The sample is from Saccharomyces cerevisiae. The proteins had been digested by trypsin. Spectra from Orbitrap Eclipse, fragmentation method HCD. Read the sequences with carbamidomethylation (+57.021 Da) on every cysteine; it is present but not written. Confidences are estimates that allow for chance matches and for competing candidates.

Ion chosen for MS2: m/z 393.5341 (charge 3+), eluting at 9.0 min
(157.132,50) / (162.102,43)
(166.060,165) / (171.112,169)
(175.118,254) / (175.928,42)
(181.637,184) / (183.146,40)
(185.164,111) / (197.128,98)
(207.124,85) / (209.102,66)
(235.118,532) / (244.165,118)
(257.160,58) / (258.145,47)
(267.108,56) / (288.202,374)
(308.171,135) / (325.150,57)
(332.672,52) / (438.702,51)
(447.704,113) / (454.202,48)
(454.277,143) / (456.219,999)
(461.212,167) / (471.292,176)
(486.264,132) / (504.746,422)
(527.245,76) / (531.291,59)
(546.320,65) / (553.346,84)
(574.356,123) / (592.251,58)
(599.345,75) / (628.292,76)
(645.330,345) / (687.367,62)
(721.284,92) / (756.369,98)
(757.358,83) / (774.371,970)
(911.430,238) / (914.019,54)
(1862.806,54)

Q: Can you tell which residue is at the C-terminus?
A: It is arginine (R).

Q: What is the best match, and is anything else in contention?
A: AVPHENNELR
Assignment confidence: high, 99%
Runners-up: none

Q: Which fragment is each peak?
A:
  175.118 y1 +R
  288.202 y2 +L
  531.291 y4 +NE
  645.330 y5 +N
  774.371 y6 +E
  911.430 y7 +H
  456.219 y7++
  504.746 y8++ +P
  171.112 b2 +AV
  756.369 y6-H2O
  447.704 y7-NH3++
  197.128 int VP
  207.124 int PH-CO
  235.118 int PH
  267.108 int HE
  721.284 int PHENNE

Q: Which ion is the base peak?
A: m/z: 456.219 | Ion: y7++ | Description: the last 7 residues (HENNELR), charge 2+

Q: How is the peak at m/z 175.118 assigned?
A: The annotation at m/z 175.118 is y1, which stands for the last residue (R), charge 1+.

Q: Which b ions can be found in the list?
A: b2.